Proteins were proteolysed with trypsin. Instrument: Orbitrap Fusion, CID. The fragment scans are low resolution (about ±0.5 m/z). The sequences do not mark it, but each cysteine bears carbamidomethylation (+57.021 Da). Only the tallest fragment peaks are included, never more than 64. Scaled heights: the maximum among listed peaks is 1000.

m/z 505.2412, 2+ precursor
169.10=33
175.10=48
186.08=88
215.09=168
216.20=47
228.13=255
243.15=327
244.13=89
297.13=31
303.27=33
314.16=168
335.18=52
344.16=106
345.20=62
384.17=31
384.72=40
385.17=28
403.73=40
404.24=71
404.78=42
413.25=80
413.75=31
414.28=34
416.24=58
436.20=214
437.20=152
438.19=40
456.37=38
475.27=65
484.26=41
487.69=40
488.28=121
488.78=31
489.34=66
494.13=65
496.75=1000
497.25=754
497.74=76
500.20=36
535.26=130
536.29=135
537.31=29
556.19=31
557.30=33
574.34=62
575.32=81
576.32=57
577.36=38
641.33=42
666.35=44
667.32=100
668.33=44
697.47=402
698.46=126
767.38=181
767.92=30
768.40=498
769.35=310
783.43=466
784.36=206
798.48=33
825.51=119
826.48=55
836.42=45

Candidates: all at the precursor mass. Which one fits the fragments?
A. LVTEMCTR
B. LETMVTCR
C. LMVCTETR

(B)
b and y ions with a match: 4 for A, 11 for B and 4 for C.

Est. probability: 0.99
Fragment assignments: 243.15 = b2, 436.20 = y3, 767.38 = y6, 215.09 = a2, 535.26 = y4, 344.16 = b3, 475.27 = b4, 574.34 = b5, 335.18 = y2, 175.10 = y1, 666.35 = y5, 556.19 = b5-H2O, 384.17 = y6²⁺